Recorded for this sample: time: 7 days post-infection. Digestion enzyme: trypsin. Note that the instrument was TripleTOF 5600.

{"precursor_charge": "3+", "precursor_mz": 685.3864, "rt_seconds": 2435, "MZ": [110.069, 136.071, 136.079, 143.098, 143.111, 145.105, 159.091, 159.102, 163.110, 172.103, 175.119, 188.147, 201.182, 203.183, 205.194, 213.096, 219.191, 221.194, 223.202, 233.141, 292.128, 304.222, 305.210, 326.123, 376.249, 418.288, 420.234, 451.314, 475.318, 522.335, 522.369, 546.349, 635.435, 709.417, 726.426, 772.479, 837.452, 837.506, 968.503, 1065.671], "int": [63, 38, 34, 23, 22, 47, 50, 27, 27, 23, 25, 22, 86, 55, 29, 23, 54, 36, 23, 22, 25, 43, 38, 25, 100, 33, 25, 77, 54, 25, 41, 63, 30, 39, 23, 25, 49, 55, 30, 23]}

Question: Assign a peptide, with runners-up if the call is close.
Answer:
#1 [+304.2054]-AVAYQMWQHLAK[+304.2054] | very high, 99%

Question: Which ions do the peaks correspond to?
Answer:
m/z 110.069: imm. H
m/z 159.091: imm. W
m/z 305.210: cleaved tag
m/z 376.249: b(1)
m/z 451.314: y(1)
m/z 475.318: b(2)
m/z 546.349: b(3)
m/z 635.435: y(3)
m/z 709.417: b(4)
m/z 772.479: y(4)
m/z 968.503: b(6)

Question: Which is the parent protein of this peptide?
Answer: DUF4585 domain-containing protein (PROB1, A0ABI7ZQ89), residues 1010 to 1021.

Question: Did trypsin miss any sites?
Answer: The peptide contains none.

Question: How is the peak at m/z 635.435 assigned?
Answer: mz=635.435; ion=y(3); description=the last 3 residues (LAK), charge 1+